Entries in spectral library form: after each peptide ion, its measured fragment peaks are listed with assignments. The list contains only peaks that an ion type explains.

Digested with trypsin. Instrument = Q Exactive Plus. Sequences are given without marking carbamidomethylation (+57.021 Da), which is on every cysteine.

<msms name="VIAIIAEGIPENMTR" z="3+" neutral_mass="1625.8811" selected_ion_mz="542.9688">
<mz_values>747.34 650.29 521.24 397.28 374.17 298.21 284.20 258.11 213.16 185.16 175.12</mz_values>
<intensity_values>999 183 214 180 650 59 134 37 155 204 49</intensity_values>
<ion>"y6+" "y5+" "y4+" "b4+" "y6++" "int. IAI" "b3+" "int. AEG" "b2+" "a2+" "y1+"</ion>
</msms>
Est. probability: 0.99

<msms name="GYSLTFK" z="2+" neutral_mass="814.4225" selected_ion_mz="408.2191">
<mz_values>595.34 577.33 508.31 395.23 308.12 302.17 294.18 290.11 289.17 284.16 249.12 221.13 221.09 215.14 201.12 197.13 193.10 187.14 173.13 147.11 136.08 130.09 129.10 120.08 86.10 84.08 74.06 60.05</mz_values>
<intensity_values>383 16 57 159 20 80 143 16 58 87 24 20 130 51 24 68 999 85 58 196 649 49 151 79 839 88 26 14</intensity_values>
<ion>"y5+" "y5-H2O+" "y4+" "y3+" "b3+" "int. SLT" "y2+" "b3-H2O+" "y5-H2O++" "int. SLT-H2O" "int. TF" "int. TF-CO" "b2+" "int. LT" "int. SL" "int. LT-H2O" "a2+" "int. LT-CO" "int. SL-CO" "y1+" "Y immonium" "y1-NH3+" "y1-H2O+" "F immonium" "L/I immonium" "K-NH3 immonium" "T immonium" "S immonium"</ion>
</msms>
Est. probability: 0.95

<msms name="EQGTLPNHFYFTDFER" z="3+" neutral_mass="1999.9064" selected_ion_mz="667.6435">
<mz_values>1124.50 977.44 872.41 814.37 737.33 736.83 728.32 631.29 566.26 451.23 398.17 349.16 297.12 241.08 240.10 175.12 158.09</mz_values>
<intensity_values>536 778 363 421 999 787 364 192 138 418 397 134 125 630 565 681 327</intensity_values>
<ion>"y8+" "y7+" "y14++" "y6+" "y11++ isotope" "y11++" "y11-NH3++" "y9++" "y4+" "y3+" "b4-H2O+" "int. PNH" "b3-H2O+" "b2-NH3+" "b2-H2O+" "y1+" "y1-NH3+"</ion>
</msms>
Est. probability: 0.99